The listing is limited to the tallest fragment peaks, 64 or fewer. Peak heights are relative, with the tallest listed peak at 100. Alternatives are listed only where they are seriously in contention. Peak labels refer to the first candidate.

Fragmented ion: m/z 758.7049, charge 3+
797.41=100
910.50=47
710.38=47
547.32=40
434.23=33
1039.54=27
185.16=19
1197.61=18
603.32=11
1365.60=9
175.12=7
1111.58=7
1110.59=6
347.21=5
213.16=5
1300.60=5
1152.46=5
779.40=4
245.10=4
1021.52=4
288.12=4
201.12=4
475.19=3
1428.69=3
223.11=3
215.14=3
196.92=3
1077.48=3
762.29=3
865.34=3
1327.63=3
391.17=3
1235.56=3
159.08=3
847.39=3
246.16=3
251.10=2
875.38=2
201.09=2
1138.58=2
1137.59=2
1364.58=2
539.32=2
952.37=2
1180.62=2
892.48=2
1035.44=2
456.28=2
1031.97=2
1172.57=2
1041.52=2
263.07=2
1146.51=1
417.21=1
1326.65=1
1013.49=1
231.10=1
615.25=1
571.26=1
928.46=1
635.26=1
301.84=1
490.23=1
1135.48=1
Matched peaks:
- 175.12: y1
- 246.16: y2
- 347.21: y3
- 434.23: y4
- 547.32: y5
- 710.38: y6
- 797.41: y7
- 910.50: y8
- 1039.54: y9
- 1110.59: y10
- 1197.61: y11
- 1326.65: y12
- 213.16: b2
- 456.28: b4
- 603.32: b5
- 847.39: b7
- 1235.56: b11
- 417.21: y4-NH3
- 779.40: y7-H2O
- 892.48: y8-H2O
- 1021.52: y9-H2O
- 539.32: b5-CH4SO
- 1013.49: b9-CH4SO
- 1146.51: b10-H2O
- 185.16: a2
- 159.08: int SA
- 201.09: int AE
- 201.12: int LS
- 223.11: int SY-CO
- 231.10: int TE
- 245.10: int M(+15.99)P
- 251.10: int SY
- 263.07: int DM(+15.99)
- 288.12: int ESA
- 391.17: int KDM(+15.99)
- 475.19: int PM(+15.99)TE
- 490.23: int VKDM(+15.99)
Top hit: LVKDM(+15.99)PM(+15.99)TESAELSYLSTAR
Certainty: almost certain, 99%
PTMs: oxidation on M5 and oxidation on M7; Monoisotopic mass: 2273.0919 Da; Precursor mass error: +0.4 ppm; Share of listed intensity explained: 85%; Backbone bonds with an ion: 16 of 19; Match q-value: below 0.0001; From protein: CASTOR ACT domain-containing protein (SMACR_06586, A0A8S9A018); Location: 398-417; Organism: Sordaria macrospora; Stretches of unproven order: L1-V2, K3-D4, P6-M7

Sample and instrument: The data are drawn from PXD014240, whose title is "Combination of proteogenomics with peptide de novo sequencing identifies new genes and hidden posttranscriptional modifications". Origin (species): Sordaria macrospora. The sample: strain: R19027 (wild type); genotype: wild type; genome: PRJNA391581; material: mycelium; time: 7 days; medium: BMM liquid medium; method: trypsin digestion, pH 8. The enzyme used for digestion was trypsin.